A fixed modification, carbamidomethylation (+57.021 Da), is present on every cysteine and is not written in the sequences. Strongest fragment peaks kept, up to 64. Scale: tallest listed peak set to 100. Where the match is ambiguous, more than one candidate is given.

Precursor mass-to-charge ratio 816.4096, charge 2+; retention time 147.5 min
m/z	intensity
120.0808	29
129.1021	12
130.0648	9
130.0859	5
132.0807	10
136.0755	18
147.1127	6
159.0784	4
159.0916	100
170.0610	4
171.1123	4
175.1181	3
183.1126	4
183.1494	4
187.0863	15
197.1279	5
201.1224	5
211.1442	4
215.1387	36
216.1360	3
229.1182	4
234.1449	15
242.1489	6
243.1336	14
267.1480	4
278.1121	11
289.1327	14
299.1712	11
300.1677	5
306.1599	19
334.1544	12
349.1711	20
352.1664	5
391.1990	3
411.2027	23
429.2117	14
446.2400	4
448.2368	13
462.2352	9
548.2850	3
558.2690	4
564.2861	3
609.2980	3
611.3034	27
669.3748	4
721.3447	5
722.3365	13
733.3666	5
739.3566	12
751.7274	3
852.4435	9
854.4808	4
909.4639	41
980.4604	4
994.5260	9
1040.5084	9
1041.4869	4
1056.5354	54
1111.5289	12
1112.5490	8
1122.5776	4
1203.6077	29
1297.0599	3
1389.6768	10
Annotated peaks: 159.09 imm(W) | 1056.54 y9 | 909.46 y8 | 215.14 a2 | 120.08 imm(F) | 1203.61 y10 | 611.30 y5 | 411.20 b3-18 | 349.17 y3 | 306.16 internal WF-28 | 136.08 imm(Y) | 234.14 y2 | 243.13 b2 | 429.21 b3 | 722.34 y6-17 | 448.24 y4 | 739.36 y6 | 129.10 y1-18 | 334.15 internal WF | 299.17 internal GLQ | 1389.68 y11 | 462.24 internal GLQY | 852.44 y7 | 147.11 y1 | 242.15 internal LQ | 721.34 y6-18 | 352.17 internal FFG | 130.09 y1-17 | 300.17 internal IW | 171.11 internal GL | 446.24 internal FGLQ | 558.27 b4-18 | 216.14 y2-18 | 391.20 internal QYV
First choice: EIWFFGLQYVDSK (confidence 99%)
Chemical formula: C80H110N16O21; Calculated mass: 1630.8031 Da; Mass error: +0.9 ppm; Explained intensity: 77%; Cleavages seen: 11 of 12; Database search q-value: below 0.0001; Protein's organism: Mytilus edulis; Order not shown by the fragments: E1-I2

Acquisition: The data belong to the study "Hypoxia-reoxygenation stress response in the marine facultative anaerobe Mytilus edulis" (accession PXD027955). In terms of species, the sample is from Mytilus edulis. Recorded for this sample: material: digestive gland mitochondria; extract: phosphoprotein enrichment; treatment: hypoxia-reoxygenation (10 min anoxia, 15 min reoxygenation). Digestion of the proteins employed trypsin. The mass spectrometer used for acquisition was Q Exactive.